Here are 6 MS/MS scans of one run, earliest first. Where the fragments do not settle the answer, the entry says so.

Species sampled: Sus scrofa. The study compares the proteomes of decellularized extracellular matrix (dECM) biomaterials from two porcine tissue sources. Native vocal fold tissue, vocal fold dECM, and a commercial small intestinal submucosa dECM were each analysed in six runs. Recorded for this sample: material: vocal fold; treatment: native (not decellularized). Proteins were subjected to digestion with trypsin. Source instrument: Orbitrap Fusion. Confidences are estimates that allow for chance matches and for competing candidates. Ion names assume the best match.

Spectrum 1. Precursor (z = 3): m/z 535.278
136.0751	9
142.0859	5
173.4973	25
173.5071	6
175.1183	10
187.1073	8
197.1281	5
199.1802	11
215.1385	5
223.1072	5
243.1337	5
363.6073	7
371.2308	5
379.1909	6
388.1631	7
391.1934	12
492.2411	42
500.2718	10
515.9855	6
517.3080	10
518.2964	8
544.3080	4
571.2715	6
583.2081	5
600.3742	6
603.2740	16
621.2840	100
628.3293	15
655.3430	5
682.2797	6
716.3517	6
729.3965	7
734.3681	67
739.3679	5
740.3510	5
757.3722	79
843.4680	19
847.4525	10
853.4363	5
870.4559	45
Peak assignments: y1 +R = 175.1183, y3 +SE = 391.1934, y4 +T = 492.2411, y5 +E = 621.2840, y6 +I = 734.3681, y7 +L = 847.4525, b3 +K[Carboxymethyl]LA = 371.2308, b4 +E = 500.2718, b5 +Q = 628.3293, b6 +E = 757.3722, b6++ = 379.1909, b7 +L = 870.4559, y5-H2O = 603.2740, y6-H2O = 716.3517, b2-NH3++ = 142.0859, b6-H2O = 739.3679, b6-NH3 = 740.3510, b7-NH3 = 853.4363, int(EL-CO) = 215.1385, int(EL) = 243.1337
Call: K[Carboxymethyl]LAEQELIETSER
Probability: 75%
Neutral mass: 1602.812 Da

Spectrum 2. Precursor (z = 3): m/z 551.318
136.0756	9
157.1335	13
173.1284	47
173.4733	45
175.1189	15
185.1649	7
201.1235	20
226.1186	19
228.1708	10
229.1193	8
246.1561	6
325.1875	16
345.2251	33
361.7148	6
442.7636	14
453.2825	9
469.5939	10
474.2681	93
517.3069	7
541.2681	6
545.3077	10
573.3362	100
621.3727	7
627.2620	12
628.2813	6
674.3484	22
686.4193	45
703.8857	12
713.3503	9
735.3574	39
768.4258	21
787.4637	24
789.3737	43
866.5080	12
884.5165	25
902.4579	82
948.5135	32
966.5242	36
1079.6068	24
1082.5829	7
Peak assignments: y1 +R = 175.1189, y2 +A = 246.1561, y3 +V = 345.2251, y4 +E = 474.2681, y5 +V = 573.3362, y6 +L = 686.4193, y7 +T = 787.4637, y8 +P = 884.5165, y8++ = 442.7636, b2 +KV = 228.1708, b4 +PQ = 453.2825, b7 +VS[Formyl]T = 768.4258, b9 +PT = 966.5242, b10 +L = 1079.6068, y8-H2O = 866.5080, y10-H2O = 1082.5829, b6-H2O++ = 325.1875, b9-H2O = 948.5135, int(VE-CO) = 201.1235, int(PQ) = 226.1186, int(VE) = 229.1193
Call: KVPQVS[Formyl]TPTLVEVAR
Probability: 50%
Other contenders: KVPQVST[Formyl]PTLVEVAR (40%)
These differ only in where the modification sits.
Neutral mass: 1650.932 Da

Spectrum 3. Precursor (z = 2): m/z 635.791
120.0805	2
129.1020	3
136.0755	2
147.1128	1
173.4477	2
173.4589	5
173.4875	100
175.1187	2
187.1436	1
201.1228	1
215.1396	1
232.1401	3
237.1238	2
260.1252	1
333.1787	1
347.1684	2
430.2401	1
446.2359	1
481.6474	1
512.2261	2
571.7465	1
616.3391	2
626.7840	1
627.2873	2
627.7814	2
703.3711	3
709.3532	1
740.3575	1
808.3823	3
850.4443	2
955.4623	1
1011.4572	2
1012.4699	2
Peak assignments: y1 +R = 175.1187, y2 +G = 232.1401, y3 +N[Deamidated] = 347.1684, y4 +V = 446.2359, y6 +GL = 616.3391, y7 +S = 703.3711, y8 +F = 850.4443, y9 +C[Carboxymethyl] = 1011.4572, b3 +TGT = 260.1252, parent-H2O++ = 626.7840, parent-NH3++ = 627.2873, F immonium = 120.0805
Call: TGTC[Carboxymethyl]FSGLVN[Deamidated]GR
Probability: 95%
Neutral mass: 1269.567 Da | Residues the ladder does not order: T1-T3, G7-L8

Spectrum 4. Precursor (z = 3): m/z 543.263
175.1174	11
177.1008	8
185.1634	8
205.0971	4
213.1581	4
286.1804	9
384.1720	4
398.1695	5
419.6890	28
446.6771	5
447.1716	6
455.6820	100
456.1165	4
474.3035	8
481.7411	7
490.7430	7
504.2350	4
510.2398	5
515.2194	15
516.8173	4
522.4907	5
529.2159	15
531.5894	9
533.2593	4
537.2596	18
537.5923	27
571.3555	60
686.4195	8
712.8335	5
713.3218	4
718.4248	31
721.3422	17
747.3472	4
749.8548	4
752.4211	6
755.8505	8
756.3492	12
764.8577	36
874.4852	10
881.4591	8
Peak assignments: y1 +R = 175.1174, y4 +SVL = 474.3035, y5 +P = 571.3555, y5++ = 286.1804, y6 +F = 718.4248, y12++ = 721.3422, y13++ +S = 764.8577, y13+++ = 510.2398, y12-NH3++ = 712.8335, y13-H2O++ = 755.8505, y13-NH3++ = 756.3492, parent-H2O+++ = 537.2596, parent-NH3+++ = 537.5923, int(VL-CO) = 185.1634, int(VL) = 213.1581
Call: VSSQNIQDFPSVLR with a calcium ion in place of two protons (+37.947 Da) (unlocalised)
Probability: 40%
Neutral mass: 1626.767 Da

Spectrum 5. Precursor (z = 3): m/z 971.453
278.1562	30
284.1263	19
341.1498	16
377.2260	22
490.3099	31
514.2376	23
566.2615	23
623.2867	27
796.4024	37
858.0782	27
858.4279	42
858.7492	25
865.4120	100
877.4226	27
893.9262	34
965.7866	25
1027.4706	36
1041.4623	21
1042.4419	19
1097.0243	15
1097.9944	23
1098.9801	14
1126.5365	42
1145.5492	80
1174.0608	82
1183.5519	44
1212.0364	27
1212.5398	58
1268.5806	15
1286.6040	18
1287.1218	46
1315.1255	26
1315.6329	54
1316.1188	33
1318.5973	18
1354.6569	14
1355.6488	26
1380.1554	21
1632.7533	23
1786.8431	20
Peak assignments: y2 +MK = 278.1562, y3 +V = 377.2260, y4 +I = 490.3099, y14 = 1632.7533, y15++ +P = 865.4120, y16 +G = 1786.8431, y16++ = 893.9262, y20++ = 1097.0243, y21++ +P = 1145.5492, y22++ +G = 1174.0608, y24++ +PQ = 1286.6040, y25++ +G = 1315.1255, b3 +GPE = 284.1263, b4 +G = 341.1498, b6 +PQ = 566.2615, b7 +G = 623.2867, b11 = 1027.4706, b11++ = 514.2376, b12 +V = 1126.5365, b13 +G = 1183.5519, b24++ = 1212.0364, b25++ +I = 1268.5806, parent-NH3+++ = 965.7866, b24++ isotope = 1212.5398, y25++ isotope = 1315.6329
Call: GPEGPQGPP[Oxidation]GHVGPP[Oxidation]GPDEC[Carboxymethyl]EILDIVMK
Probability: 35%
Neutral mass: 2911.337 Da

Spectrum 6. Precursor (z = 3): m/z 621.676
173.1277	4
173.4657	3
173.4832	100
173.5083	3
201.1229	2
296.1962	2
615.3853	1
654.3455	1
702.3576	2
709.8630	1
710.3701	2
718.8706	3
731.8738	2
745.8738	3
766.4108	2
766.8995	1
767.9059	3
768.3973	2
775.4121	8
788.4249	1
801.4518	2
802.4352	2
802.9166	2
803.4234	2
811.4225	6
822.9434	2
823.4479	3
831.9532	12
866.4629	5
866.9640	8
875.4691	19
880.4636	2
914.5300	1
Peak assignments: y5 = 615.3853, y7 +AD = 801.4518, y8 +L = 914.5300, y11++ +E[Cation:Ca]LI = 654.3455, y12++ +E = 718.8706, y13++ +L = 775.4121, y14++ +L = 831.9532, y15++ +S = 875.4691, b2 +LS = 201.1229, y12-H2O++ = 709.8630, y13-H2O++ = 766.4108, y13-NH3++ = 766.8995, y14-H2O++ = 822.9434, y14-NH3++ = 823.4479, y15-H2O++ = 866.4629, y15-NH3++ = 866.9640, b3-H2O = 296.1962, a2 = 173.1277, y12-H2O++ isotope = 710.3701
Call: LSLLEELILADNQLLK with a calcium ion in place of two protons (+37.947 Da); the site is not settled
Probability: 90%
Organism: Sus scrofa | Neutral mass: 1862.006 Da